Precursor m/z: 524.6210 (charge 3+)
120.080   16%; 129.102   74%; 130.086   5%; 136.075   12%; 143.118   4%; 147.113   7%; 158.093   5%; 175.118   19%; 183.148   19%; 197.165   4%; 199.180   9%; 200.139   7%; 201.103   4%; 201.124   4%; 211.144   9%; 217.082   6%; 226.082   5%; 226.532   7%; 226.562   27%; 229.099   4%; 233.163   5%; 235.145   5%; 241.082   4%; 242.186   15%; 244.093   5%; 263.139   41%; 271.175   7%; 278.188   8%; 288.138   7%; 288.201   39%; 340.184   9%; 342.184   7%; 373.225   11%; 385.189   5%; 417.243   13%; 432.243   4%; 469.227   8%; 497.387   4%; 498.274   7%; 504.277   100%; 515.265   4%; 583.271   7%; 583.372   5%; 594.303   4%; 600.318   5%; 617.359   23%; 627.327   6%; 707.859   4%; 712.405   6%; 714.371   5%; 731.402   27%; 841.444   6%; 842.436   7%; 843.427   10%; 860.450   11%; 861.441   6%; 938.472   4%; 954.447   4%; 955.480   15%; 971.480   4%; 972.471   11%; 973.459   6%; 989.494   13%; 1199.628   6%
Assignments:
158.093 y1-NH3
175.118 y1
183.148 internal PI-CO
201.103 internal MP-CO
201.124 internal IS
211.144 internal PI
217.082 internal SE
226.082 internal EN-H2O
229.099 internal MP
242.186 b2
244.093 internal EN
271.175 y2-NH3
288.201 y2
340.184 internal PIE
342.184 internal MPI
373.225 b3
417.243 y3
469.227 internal PIEE
504.277 y4
583.271 internal PIEEN
600.318 y10^2
617.359 y5
712.405 b6
714.371 y6-NH3
731.402 y6
841.444 b7
842.436 y7-H2O
843.427 y7-NH3
860.450 y7
938.472 b8-NH3
955.480 b8
971.480 y8-H2O
972.471 y8-NH3
989.494 y8
1199.628 y10
Sequence: LKMPIEENISELR (prob. 0.50); or LKMPLEENISELR (prob. 0.50)
I/L variants: identical fragment masses.
Measured neutral mass: 1570.841 Da

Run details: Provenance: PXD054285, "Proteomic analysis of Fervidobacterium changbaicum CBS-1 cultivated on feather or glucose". Taxon: Fervidobacterium changbaicum. The sample: strain: CBS-1; genome: CP026721. The sample was digested using trypsin. The instrument in this experiment was Orbitrap Exploris 480.